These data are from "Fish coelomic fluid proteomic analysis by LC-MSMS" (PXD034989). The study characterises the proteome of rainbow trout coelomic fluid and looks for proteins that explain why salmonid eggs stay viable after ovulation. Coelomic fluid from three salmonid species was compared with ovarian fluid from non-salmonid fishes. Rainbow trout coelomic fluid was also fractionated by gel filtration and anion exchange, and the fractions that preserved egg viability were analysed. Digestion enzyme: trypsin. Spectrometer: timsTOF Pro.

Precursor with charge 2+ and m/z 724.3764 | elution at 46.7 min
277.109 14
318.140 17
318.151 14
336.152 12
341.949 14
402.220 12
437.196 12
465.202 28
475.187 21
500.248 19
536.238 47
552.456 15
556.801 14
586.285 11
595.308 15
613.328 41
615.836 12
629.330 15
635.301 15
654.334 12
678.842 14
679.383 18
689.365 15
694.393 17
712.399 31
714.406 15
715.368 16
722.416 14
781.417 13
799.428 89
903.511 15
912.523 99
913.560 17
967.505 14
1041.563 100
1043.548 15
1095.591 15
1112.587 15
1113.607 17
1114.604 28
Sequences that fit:
#1 ATYAELSVLHSEK | confident
Modified residues: none
Monoisotopic mass: 1446.7355 Da
Mass error: +1.9 ppm
Matched intensity: 63%
Cleavages seen: 7 of 12
Measured neutral mass: 1446.738 Da
Ions assigned: y9 = 1041.56, y8 = 912.52, y7 = 799.43, b5 = 536.24, y5 = 613.33, y6 = 712.40, internal TYAE = 465.20, y4 = 500.25, y6-H2O = 694.39, b3-H2O = 318.14, parent-H2O++ = 715.37, y11-H2O++ = 629.33, y5-H2O = 595.31, y10 = 1112.59, y10++ = 556.80, y7-H2O = 781.42, b3 = 336.15